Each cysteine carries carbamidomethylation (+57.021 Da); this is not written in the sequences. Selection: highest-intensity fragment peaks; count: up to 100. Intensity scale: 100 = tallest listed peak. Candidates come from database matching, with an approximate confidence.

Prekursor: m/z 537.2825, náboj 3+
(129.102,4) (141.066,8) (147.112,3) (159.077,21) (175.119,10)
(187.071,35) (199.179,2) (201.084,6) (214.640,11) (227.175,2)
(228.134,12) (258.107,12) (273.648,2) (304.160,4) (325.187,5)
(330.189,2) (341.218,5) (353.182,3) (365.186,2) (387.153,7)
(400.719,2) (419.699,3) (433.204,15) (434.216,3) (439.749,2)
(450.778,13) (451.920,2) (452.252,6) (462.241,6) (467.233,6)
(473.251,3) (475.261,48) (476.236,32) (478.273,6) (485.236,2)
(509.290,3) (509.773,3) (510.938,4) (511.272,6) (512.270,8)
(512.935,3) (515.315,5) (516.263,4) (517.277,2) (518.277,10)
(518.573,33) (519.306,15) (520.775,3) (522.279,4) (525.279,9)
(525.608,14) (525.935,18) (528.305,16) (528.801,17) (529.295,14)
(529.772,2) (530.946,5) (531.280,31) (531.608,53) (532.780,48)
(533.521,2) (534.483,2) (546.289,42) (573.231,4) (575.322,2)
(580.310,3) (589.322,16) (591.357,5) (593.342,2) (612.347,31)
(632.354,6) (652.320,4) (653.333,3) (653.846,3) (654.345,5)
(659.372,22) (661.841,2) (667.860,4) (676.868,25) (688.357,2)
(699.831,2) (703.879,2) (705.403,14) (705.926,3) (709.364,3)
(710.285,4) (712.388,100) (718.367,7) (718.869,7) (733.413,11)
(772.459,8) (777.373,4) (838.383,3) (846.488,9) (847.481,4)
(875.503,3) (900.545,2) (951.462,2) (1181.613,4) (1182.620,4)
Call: GEAEWHKLLIEER
How sure: confident, 99%
Molecular formula: C72H112N20O22 | Calculated monoisotopic mass: 1608.8260 Da | Error: -0.2 ppm | Cleavages seen: 12 of 12 | Precursor neutral mass: 1608.826 Da | Order taken from the database: none
What each peak is: {"159.077": "a2", "175.119": "y1", "187.071": "b2", "199.179": "int(LL-CO)", "227.175": "int(LL)", "258.107": "b3", "273.648": "y4 2+", "304.160": "y2", "330.189": "y5 2+", "387.153": "b4", "419.699": "b7 2+", "433.204": "y3", "450.778": "y7 2+", "467.233": "b8-H2O 2+", "475.261": "y11 3+", "476.236": "b8 2+", "518.277": "y12 3+", "519.306": "y8 2+", "531.280": "p-H2O 3+", "531.608": "p-NH3 3+", "532.780": "b9 2+", "546.289": "y4", "573.231": "b5", "580.310": "b10-H2O 2+", "589.322": "b10 2+", "612.347": "y9 2+", "653.846": "b11 2+", "659.372": "y5", "667.860": "y10-H2O 2+", "676.868": "y10 2+", "703.879": "y11-NH3 2+", "709.364": "b12-H2O 2+", "710.285": "b6", "712.388": "y11 2+", "718.367": "b12 2+", "718.869": "b12 2+ isotope", "772.459": "y6", "838.383": "b7", "900.545": "y7", "951.462": "b8"}

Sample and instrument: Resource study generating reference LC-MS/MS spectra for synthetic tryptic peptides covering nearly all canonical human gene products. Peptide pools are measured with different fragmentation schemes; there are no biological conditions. The sample: run type: standard. Method used for fragmentation: HCD. Source: synthetic peptides.